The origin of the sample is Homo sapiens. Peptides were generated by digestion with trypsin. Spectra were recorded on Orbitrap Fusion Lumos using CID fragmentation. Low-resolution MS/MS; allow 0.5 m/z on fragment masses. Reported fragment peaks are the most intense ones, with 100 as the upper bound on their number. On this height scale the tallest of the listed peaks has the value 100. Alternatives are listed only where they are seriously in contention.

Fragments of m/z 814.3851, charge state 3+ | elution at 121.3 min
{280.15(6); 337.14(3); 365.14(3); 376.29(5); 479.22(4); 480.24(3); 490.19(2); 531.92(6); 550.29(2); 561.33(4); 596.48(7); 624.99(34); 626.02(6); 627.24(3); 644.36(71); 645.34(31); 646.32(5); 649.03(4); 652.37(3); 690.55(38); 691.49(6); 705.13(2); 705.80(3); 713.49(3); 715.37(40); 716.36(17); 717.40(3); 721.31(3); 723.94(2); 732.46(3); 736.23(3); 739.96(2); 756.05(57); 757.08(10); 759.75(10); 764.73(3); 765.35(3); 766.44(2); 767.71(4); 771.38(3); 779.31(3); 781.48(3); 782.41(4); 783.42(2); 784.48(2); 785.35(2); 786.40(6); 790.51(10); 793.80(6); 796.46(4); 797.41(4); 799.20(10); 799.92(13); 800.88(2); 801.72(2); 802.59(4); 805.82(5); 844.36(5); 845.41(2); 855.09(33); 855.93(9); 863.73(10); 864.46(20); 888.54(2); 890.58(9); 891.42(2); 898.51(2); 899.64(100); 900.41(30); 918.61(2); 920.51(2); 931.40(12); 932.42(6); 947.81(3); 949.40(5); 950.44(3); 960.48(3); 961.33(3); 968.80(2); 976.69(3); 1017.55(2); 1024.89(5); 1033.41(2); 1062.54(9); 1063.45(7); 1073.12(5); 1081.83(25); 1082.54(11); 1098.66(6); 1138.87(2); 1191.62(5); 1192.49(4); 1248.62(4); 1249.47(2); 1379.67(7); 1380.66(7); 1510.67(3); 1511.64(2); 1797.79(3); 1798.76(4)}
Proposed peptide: (tmt)-NPTDEYLEGMMSEAPGPINF [99%]
Theoretical neutral mass: 2440.1130 Da
Precursor error: +8.4 ppm
Matched intensity: 63%
Protein match: Myosin regulatory light polypeptide 9 (MYL9, P24844)
Residues: 64-83
Protein's organism: Homo sapiens
Precursor neutral mass: 2440.133 Da
Residues the ladder does not order: N1-E5, L7-E8, P15-G16, P17-I18, N19-F20
Assignments: 280.15 is y2, 490.19 is y4, 624.99 is b9^2, 644.36 is y6, 645.34 is y6+i, 690.55 is b10^2, 715.37 is y7, 716.36 is y7+i, 756.05 is b11^2, 786.40 is b5, 790.51 is b12-H2O^2, 799.20 is b12^2, 844.36 is y8, 845.41 is y8+i, 855.09 is b13-H2O^2, 863.73 is b13^2, 890.58 is b14-H2O^2, 899.64 is b14^2, 931.40 is y9 or b6-H2O, 949.40 is b6, 950.44 is b6+i, 1062.54 is y10 or b7, 1081.83 is b18^2, 1191.62 is b8, 1192.49 is b8+i, 1248.62 is b9, 1249.47 is b9+i, 1510.67 is b11, 1511.64 is b11+i, 1797.79 is b14, 1798.76 is b14+i